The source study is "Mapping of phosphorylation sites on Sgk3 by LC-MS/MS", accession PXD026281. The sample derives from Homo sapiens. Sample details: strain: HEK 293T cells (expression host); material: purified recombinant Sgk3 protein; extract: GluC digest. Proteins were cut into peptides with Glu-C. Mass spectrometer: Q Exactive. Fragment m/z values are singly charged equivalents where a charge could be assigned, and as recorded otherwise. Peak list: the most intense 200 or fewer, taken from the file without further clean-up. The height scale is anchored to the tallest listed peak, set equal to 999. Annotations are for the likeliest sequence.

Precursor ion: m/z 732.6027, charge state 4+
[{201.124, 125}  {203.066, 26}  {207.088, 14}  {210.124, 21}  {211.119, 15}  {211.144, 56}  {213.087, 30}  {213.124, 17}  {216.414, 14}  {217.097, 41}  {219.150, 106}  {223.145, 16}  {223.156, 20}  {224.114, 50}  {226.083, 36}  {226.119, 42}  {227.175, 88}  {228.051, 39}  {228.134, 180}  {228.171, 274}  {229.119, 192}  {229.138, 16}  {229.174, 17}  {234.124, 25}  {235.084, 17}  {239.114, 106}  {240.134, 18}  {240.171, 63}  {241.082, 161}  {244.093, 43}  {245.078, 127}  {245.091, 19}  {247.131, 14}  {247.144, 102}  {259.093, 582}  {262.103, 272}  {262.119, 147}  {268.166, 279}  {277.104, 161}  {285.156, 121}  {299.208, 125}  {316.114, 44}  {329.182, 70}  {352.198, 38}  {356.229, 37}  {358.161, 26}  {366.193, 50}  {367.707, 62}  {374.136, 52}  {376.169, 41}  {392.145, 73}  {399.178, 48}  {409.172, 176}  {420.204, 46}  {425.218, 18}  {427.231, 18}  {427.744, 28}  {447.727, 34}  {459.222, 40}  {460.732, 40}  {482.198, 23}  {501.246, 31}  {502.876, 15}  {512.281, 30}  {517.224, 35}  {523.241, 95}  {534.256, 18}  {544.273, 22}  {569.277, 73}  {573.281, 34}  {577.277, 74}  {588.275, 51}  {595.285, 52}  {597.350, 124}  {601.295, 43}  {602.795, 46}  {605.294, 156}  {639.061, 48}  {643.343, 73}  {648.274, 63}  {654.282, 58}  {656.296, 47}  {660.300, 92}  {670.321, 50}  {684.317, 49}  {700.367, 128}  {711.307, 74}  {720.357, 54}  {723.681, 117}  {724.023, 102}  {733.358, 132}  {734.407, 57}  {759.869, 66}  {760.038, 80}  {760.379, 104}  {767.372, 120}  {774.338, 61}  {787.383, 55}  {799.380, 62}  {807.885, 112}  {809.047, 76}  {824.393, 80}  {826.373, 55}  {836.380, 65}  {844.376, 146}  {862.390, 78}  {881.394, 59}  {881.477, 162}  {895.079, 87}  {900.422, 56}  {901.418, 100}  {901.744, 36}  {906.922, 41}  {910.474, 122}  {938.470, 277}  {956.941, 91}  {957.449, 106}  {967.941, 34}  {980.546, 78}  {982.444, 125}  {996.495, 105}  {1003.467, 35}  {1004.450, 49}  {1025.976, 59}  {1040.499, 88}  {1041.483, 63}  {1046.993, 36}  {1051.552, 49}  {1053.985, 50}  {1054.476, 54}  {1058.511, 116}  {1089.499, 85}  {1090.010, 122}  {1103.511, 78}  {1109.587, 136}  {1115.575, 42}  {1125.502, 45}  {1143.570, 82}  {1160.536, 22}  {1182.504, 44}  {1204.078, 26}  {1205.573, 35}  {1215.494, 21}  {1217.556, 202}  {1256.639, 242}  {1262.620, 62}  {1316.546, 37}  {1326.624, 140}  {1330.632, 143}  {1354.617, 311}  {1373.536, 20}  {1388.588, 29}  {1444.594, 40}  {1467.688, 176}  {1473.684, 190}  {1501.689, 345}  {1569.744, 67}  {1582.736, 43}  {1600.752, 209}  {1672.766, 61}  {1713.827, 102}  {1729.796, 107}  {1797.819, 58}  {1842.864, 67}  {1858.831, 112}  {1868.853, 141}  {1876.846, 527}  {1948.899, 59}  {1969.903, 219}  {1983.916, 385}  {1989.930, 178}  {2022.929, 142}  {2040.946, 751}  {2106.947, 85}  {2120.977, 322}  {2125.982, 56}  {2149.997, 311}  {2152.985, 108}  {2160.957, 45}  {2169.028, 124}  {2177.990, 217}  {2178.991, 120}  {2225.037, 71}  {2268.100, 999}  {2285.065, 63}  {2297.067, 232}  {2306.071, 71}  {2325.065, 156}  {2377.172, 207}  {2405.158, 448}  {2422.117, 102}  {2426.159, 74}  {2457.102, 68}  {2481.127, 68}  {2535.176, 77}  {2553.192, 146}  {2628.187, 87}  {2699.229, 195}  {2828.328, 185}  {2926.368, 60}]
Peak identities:
y2 +EE	277.10
y3 +V	376.17
y4 +F	523.24
y5 +H	660.30
y6 +N	774.34
y10	1256.64
y12^2+ +FD	759.87
y14^3+ +ED	588.28
y16 +GG	1876.85
y17 +L	1989.93
y19 +TH(cam)	2285.07
y21 +GD	2457.10
y25	2828.33
b2 +VK	228.17
b3 +A	299.21
b7	643.34
b9 +TH(cam)	938.47
b10 +L	1051.55
b16^2+	836.38
b21	2268.10
b22 +H	2405.16
y2-18	259.09
y3-18	358.16
y15-18^2+	901.42
y16-18	1858.83
b2-17	211.14
b9-18^2+	460.73
a9	910.47
a22	2377.17
internal LGG	228.13
internal AGD	244.09
internal EDF-18	374.14
internal EDF	392.15
internal NHF	399.18
internal LGG M+1	229.14
b2 M+1	229.17
Peptide: VKATAGDTH(cam)LGGEDFDNRLVNHFVEE
Chance of being right: 35%
Other contenders: none in contention
Measured neutral mass: 2926.382 Da